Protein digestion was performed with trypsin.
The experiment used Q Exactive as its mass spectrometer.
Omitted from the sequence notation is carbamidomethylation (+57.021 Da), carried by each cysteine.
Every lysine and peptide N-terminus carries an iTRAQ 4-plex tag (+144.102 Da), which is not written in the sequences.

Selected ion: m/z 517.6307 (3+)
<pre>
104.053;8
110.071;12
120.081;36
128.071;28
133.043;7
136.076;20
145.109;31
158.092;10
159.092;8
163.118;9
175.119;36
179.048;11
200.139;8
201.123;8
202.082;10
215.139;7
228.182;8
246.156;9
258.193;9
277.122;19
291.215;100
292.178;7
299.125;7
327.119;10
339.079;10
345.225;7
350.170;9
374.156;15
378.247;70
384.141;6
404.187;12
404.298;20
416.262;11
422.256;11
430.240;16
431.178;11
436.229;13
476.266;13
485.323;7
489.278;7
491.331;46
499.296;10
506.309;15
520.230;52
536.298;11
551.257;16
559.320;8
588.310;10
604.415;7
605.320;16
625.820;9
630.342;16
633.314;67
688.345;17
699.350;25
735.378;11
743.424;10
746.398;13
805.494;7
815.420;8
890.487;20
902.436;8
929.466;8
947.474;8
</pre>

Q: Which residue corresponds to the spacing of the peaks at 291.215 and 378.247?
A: The gap equals 87.032 and corresponds to serine (S), which has a residue mass of 87.032.

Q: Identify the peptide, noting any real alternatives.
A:
  CTNIISNIISK	98%

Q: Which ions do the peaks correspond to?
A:
291.215 y_1
378.247 y_2
491.331 y_3
604.415 y_4
805.494 y_6
520.230 b_3
633.314 b_4
746.398 b_5
947.474 b_7
815.420 b_6-18
929.466 b_7-18
605.320 a_4
133.043 imm(C(cam))
145.109 whole tag

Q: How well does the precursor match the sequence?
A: Theoretical m/z = 517.6320, thus error = -2.5 ppm.

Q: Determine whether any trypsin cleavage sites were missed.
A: Count: 0.

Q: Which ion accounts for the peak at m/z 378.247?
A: Ion: y_2. m/z: 378.247. Corresponds to the last 2 residues (SK), charge 1+.